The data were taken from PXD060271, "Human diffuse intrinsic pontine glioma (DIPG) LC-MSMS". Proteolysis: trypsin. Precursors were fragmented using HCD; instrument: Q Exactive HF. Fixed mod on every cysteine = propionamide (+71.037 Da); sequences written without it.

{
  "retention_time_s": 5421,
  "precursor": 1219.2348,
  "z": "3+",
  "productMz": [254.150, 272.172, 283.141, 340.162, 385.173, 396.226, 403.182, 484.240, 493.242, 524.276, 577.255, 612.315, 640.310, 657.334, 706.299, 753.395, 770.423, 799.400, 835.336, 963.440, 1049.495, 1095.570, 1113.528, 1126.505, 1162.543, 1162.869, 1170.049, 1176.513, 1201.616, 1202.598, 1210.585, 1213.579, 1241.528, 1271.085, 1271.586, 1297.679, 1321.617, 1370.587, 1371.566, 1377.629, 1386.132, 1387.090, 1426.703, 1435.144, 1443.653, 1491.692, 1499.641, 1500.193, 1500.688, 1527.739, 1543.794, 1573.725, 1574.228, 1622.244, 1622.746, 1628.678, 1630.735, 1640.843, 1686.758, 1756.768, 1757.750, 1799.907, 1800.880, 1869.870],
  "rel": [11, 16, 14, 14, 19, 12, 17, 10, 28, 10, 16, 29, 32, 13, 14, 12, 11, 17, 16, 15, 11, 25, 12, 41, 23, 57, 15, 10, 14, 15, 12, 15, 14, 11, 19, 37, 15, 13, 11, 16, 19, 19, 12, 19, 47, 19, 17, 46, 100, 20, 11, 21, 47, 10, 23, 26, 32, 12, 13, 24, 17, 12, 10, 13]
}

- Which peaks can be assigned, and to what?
  m/z 577.26: y5
m/z 706.30: y6 +E
m/z 835.34: y7 +E
m/z 963.44: y8 +K
m/z 1126.51: y9 +Y
m/z 1241.53: y10 +D
m/z 1370.59: y11 +E
m/z 1499.64: y12 +E
m/z 1628.68: y13 +E
m/z 1756.77: y14 +K
m/z 1869.87: y15 +L
m/z 1113.53: y18^2+ +ENL
m/z 1170.05: y19^2+ +I
m/z 1271.09: y21^2+ +SD
m/z 1321.62: y22^2+ +T
m/z 1386.13: y23^2+ +E
m/z 1443.65: y24^2+ +D
m/z 1500.19: y25^2+ +I
m/z 1573.73: y26^2+ +F
m/z 1630.74: y27^2+ +N
m/z 1162.54: y29^3+ +PQ
m/z 396.23: b4
m/z 657.33: b6 +NF
m/z 770.42: b7 +I
m/z 1202.60: b11
m/z 1377.63: y23-17^2+
m/z 1435.14: y24-17^2+
m/z 1491.69: y25-17^2+
m/z 1622.24: y27-17^2+
m/z 493.24: b5-17
m/z 640.31: b6-17
m/z 753.40: b7-17
m/z 1213.58: prec-17^3+
m/z 283.14: internal GPQ
m/z 340.16: internal PQN
m/z 1162.87: y29^3+ 13C
m/z 1271.59: y21^2+ 13C
m/z 1500.69: y25^2+ 13C
m/z 1574.23: y26^2+ 13C
m/z 1622.75: y27-17^2+ 13C

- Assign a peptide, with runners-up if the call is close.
  LGPQNFIDETSDIENLLKEEEDYKEENNDSK
P(correct): 99%